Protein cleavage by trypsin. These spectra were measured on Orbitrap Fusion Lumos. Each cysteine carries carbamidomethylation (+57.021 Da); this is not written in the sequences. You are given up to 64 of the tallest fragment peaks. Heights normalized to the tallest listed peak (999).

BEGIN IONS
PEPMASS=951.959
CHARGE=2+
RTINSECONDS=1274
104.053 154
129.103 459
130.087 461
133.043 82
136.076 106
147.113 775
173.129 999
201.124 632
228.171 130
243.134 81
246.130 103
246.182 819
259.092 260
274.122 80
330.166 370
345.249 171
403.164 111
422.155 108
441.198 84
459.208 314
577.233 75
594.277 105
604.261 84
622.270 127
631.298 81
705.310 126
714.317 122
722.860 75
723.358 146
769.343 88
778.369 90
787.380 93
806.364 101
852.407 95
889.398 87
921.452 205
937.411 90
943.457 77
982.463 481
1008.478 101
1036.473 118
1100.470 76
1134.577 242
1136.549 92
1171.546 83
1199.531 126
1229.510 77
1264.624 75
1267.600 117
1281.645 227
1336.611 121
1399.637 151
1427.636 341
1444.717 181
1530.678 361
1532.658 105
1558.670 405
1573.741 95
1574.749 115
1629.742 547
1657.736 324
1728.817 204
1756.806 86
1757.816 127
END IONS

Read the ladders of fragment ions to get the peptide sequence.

In neutral form, the 2+ precursor at m/z 951.959 has a mass of 1901.903 Da.

y series, C-terminal end first, starting from the mass of water plus a proton (19.018):
y1 147.113: +128.095 = K
y2 246.182: +99.069 = V
y3 345.249: +99.067 = V
y? 723.358: +378.109 = a gap, not read here
y? 921.452: +198.094 = perhaps P + T (order unknown)
y? 1134.577: +213.125 = perhaps G + R, or N + V (order unknown)
y? 1281.645: +147.068 = F
y? 1444.717: +163.072 = Y
y? 1573.741: +129.024 = E
The whole peptide (MH+) lies 329.17 above the last y ion, matching a gap, not read here

b series | from N-terminus | start H+ (1.007):
b2 201.124: +200.117 = perhaps L/I + S, or T + V (order unknown)
b3 330.166: +129.042 = E
b4 459.208: +129.042 = E
b5 622.270: +163.062 = Y
b6 769.343: +147.073 = F
b8 982.463: +213.120 = perhaps G + R, or N + V (order unknown)
b? 1267.600: +285.137 = perhaps E + R, or V + W (order unknown)
b? 1427.636: +160.036 = C(+57.02)
b? 1558.670: +131.034 = M
b? 1657.736: +99.066 = V
b? 1756.806: +99.070 = V
Last b -> MH+ - H2O (whole peptide): 128.09 = K

Given the precursor mass, the b ion at 1267.600 and the y ion at 723.358 break bonds that are 87.04 apart: S

Reading, N- to C-terminus: [gap 200.117]EEYF[gap 213.120][gap 198.094]SCMVVK (unresolved stretches are given as masses).

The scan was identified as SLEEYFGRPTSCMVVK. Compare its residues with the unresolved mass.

SL weighs 200.116, for the gap of 200.117.
GR weighs 213.123, for the gap of 213.120.
PT weighs 198.100, for the gap of 198.094.
Its calculated mass is 1901.902 Da, and the precursor gives 1901.903.

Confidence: firm
Identified fragments: 147.113 [y1]; 246.182 [y2]; 345.249 [y3]; 723.358 [y6]; 921.452 [y8]; 1134.577 [y10]; 1281.645 [y11]; 1444.717 [y12]; 722.860 [y12²⁺]; 1573.741 [y13]; 787.380 [y13²⁺]; 201.124 [b2]; 330.166 [b3]; 459.208 [b4]; 622.270 [b5]; 769.343 [b6]; 982.463 [b8]; 1267.600 [b11]; 1427.636 [b12]; 714.317 [b12²⁺]; 1558.670 [b13]; 1657.736 [b14]; 1756.806 [b15]; 129.103 [y1-H2O]; 130.087 [y1-NH3]; 228.171 [y2-H2O]; 1264.624 [y11-NH3]; 778.369 [y13-H2O²⁺]; 441.198 [b4-H2O]; 604.261 [b5-H2O]; 705.310 [b12-H2O²⁺]; 173.129 [a2]; 594.277 [a5]; 1399.637 [a12]; 1530.678 [a13]; 1629.742 [a14]; 1728.817 [a15]; 243.134 [internal LE]; 259.092 [internal EE]; 422.155 [internal EEY]; 104.053 [imm M]; 133.043 [imm C(cam)]; 136.076 [imm Y]; 1574.749 [y13 isotope]; 1757.816 [b15 isotope]